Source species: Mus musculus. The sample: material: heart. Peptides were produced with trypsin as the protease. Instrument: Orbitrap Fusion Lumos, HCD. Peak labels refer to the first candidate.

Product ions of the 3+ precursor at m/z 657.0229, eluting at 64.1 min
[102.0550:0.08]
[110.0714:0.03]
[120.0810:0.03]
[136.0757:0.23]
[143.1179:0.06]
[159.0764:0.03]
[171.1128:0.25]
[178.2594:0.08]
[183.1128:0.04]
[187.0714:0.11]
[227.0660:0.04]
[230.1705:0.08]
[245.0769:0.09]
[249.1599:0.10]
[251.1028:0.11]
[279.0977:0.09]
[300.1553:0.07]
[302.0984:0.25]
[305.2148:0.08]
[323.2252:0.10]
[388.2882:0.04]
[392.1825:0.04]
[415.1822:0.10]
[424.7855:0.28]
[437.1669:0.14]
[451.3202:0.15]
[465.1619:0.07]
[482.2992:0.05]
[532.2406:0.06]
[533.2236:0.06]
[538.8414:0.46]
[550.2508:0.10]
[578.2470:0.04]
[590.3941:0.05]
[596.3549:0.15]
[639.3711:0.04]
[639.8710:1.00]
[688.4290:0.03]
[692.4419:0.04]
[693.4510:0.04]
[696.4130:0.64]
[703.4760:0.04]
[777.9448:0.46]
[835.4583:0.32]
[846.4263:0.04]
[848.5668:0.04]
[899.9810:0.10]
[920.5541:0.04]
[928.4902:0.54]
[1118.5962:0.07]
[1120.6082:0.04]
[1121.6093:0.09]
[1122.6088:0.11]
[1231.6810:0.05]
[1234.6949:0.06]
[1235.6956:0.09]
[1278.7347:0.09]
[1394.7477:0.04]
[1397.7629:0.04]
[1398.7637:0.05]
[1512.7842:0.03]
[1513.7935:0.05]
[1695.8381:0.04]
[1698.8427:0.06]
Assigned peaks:
y8²⁺ 639.8710
y9²⁺ 696.4130
y13²⁺ 928.4902
y6²⁺ 538.8414
y10²⁺ 777.9448
y11²⁺ 835.4583
y4²⁺ 424.7855
b2 171.1128
int GED 302.0984
imm Y 136.0757
y7²⁺ 596.3549
y1 451.3202
int GE 187.0714
int DY-CO 251.1028
b4 415.1822
y12²⁺ 899.9810
a5 550.2508
y8 1278.7347
int ED 245.0769
int DY 279.0977
imm E 102.0550
cleaved tag 305.2148
int GEDY 465.1619
b3 300.1553
a2 143.1179
y2-NH3 590.3941
y5²⁺ 482.2992
b5 578.2470
y3-NH3 703.4760
int ED-H2O 227.0660
y4 848.5668
int DYI 392.1825
int GE-CO 159.0764
ID: IGEDYISDLDQLRK(+304.21) [99%]
Chemical formula: C80[13C]7H142N20[15N]2O29
Mass error: -1.0 ppm
Intensity explained: 77%
Bond coverage: 11 of 13
Protein: Glycogen phosphorylase, muscle form (Pygm, Q9WUB3)
Location: 508-521
Neutral mass: 1968.047 Da
Stretches of unproven order: Q11-R13